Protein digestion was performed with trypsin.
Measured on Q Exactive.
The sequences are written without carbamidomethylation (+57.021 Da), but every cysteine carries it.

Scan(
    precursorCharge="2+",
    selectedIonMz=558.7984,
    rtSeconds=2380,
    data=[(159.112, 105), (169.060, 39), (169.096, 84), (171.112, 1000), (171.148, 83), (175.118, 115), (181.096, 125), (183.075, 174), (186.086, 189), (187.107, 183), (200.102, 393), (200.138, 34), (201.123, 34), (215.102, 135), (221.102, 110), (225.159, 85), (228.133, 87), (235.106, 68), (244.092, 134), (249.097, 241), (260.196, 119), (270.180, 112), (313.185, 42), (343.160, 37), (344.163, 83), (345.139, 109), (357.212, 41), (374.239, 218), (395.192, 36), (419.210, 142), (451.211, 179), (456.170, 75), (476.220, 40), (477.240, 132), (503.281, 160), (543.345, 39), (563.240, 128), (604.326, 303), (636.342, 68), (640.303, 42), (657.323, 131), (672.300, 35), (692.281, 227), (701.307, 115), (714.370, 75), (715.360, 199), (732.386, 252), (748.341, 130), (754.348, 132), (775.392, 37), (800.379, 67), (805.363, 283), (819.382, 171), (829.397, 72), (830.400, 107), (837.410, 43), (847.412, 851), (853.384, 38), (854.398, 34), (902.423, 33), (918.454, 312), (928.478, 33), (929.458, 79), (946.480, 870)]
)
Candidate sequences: {"AVVDQTENLK": "confident"}
PTMs: none | Intensity explained: 52% | Bonds covered: 7 of 9
Interpreted peaks:
ion	m/z
y2	260.196
y3	374.239
y4	503.281
y5	604.326
y6	732.386
y7	847.412
y8	946.480
b2	171.112
b3	270.180
y3-NH3	357.212
y6-H2O	714.370
y6-NH3	715.360
y7-H2O	829.397
y8-H2O	928.478
y8-NH3	929.458
internal VD-CO	187.107
internal NL-CO	200.138
internal VD	215.102
internal NL	228.133
internal DQ	244.092
internal VDQ	343.160
internal DQT	345.139